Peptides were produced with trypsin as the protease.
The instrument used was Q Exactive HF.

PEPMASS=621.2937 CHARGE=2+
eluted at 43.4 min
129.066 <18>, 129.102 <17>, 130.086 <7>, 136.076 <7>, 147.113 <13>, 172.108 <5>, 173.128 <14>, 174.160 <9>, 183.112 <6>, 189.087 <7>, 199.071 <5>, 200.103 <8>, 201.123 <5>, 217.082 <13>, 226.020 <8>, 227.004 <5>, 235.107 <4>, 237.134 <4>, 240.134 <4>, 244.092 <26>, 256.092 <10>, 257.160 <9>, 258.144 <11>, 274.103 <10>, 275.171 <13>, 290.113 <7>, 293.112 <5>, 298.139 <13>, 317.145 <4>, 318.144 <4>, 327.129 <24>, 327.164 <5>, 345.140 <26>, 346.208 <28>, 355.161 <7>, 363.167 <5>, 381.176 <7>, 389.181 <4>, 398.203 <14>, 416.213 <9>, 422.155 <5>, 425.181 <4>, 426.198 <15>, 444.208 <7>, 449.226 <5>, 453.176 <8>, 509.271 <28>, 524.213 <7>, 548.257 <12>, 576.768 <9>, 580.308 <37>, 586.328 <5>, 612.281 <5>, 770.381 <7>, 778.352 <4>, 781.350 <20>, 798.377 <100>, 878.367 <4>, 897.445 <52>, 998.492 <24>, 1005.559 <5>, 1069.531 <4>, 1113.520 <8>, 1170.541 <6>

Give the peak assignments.
147.11: y1+ +K
275.17: y2+ +Q
346.21: y3+ +A
509.27: y4+ +Y
580.31: y5+ +A
798.38: y6+ +W[Dioxidation]
897.45: y7+ +V
449.23: y7++
998.49: y8+ +T
1113.52: y9+ +D
1170.54: y10+ +G
129.07: b2+ +AG
244.09: b3+ +D
345.14: b4+ +T
444.21: b5+ +V
129.10: y1-H2O+
130.09: y1-NH3+
257.16: y2-H2O+
258.14: y2-NH3+
781.35: y6-NH3+
548.26: y9-H2O++
576.77: y10-H2O++
327.13: b4-H2O+
426.20: b5-H2O+
878.37: b8-H2O+
317.15: a4+
416.21: a5+
612.28: parent-H2O++
172.11: int AQ-CO
173.13: int TV-CO
183.11: int TV-H2O
189.09: int DT-CO
199.07: int DT-H2O
200.10: int AQ
201.12: int TV
217.08: int DT
235.11: int AY
256.09: int GDT-H2O
274.10: int GDT
290.11: int W[Dioxidation]A
318.14: int VW[Dioxidation]
363.17: int YAQ
389.18: int VW[Dioxidation]A
453.18: int W[Dioxidation]AY
524.21: int W[Dioxidation]AYA
136.08: immonium Y

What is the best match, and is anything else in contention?
AGDTVW[Dioxidation]AYAQK
Posterior probability: 90%

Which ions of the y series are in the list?
y1, y2, y3, y4, y5, y6, y7, y8, y9 and y10.

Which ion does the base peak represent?
At m/z 798.377: y6+, corresponding to the last 6 residues (WAYAQK), charge 1+.

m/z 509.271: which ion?
The m/z 509.271 peak is y4+, meaning the last 4 residues (YAQK), charge 1+.

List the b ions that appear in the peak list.
b2, b3, b4 and b5.